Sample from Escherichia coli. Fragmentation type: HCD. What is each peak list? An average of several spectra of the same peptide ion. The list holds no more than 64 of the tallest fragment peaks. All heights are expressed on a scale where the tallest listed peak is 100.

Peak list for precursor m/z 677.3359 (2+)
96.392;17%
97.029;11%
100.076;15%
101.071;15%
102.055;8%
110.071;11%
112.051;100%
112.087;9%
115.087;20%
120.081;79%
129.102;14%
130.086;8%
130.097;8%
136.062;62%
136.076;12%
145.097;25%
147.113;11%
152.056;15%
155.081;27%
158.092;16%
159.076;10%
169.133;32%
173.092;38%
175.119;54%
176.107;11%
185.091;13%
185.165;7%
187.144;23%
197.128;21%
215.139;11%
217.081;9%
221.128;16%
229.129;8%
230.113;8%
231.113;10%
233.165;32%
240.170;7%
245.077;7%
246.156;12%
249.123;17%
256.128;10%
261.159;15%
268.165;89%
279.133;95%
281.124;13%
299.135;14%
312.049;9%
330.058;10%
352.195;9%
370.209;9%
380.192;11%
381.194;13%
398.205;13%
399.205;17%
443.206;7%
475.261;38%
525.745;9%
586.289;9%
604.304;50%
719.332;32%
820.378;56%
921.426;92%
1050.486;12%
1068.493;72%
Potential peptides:
- ATIFTTDETQAR: 99%
PTMs: none; Calculated monoisotopic mass: 1352.6572 Da; From protein: Succinate semialdehyde dehydrogenase [NAD(P)+] Sad (sad, P76149); Residues: 395-406; Species: Escherichia coli; Order not fixed by the main ion series: A1-T2, T9-Q10
Labelled peaks: [(101.071, "imm Q"), (102.055, "imm E"), (112.087, "imm R-NH3"), (120.081, "imm F"), (145.097, "a2"), (155.081, "b2-H2O"), (158.092, "y1-NH3"), (173.092, "b2"), (175.119, "y1"), (187.144, "TI-CO internal"), (197.128, "TI-H2O internal"), (215.139, "TI internal"), (217.081, "TD internal"), (221.128, "FT-CO internal"), (229.129, "y2-NH3"), (230.113, "TQ internal"), (231.113, "FT-H2O internal"), (233.165, "IF-CO internal"), (245.077, "DE internal"), (246.156, "y2"), (249.123, "FT internal"), (261.159, "IF internal"), (268.165, "b3-H2O"), (475.261, "y4"), (525.745, "y9-H2O^2"), (586.289, "y5-H2O"), (604.304, "y5"), (719.332, "y6"), (820.378, "y7"), (921.426, "y8"), (1050.486, "y9-H2O"), (1068.493, "y9")]